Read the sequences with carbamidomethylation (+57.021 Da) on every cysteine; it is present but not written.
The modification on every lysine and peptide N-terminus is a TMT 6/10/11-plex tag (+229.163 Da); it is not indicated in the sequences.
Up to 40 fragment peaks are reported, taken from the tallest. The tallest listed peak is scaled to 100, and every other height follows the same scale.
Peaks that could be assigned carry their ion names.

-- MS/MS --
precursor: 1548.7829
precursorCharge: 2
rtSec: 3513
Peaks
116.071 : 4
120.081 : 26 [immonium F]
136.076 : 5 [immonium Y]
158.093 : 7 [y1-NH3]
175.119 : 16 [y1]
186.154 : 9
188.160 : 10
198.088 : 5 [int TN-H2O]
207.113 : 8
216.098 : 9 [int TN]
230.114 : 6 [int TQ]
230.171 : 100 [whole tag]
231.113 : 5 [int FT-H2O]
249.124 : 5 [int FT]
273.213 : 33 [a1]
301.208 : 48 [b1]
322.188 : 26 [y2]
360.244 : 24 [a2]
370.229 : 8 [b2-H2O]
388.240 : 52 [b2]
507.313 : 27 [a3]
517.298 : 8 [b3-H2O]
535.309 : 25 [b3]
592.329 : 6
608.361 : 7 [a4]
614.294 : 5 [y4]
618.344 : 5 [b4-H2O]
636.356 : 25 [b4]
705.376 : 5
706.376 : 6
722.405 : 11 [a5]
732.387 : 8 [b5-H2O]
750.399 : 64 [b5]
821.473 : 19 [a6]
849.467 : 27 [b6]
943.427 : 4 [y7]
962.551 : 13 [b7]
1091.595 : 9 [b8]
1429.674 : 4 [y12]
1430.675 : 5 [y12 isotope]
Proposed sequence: ASFTNVIETQFTVSGLTQNSQYEFR
Confidence: 0.99
Modifications: only the fixed ones; Chemical formula: C135[13C]4H211N34[15N]O45; Precursor mass error: +3.5 ppm; Explained intensity: 93%; Bonds covered: 13 of 24; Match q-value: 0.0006; Taxon: Mus musculus; Observed mass: 3095.551 Da; Order taken from the database: T9-V13, S14-Q18, N19-Q21, Y22-E23

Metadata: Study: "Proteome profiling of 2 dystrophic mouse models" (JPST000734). Sample origin: Mus musculus. The protease used was trypsin. Which instrument and fragmentation? Q Exactive and HCD.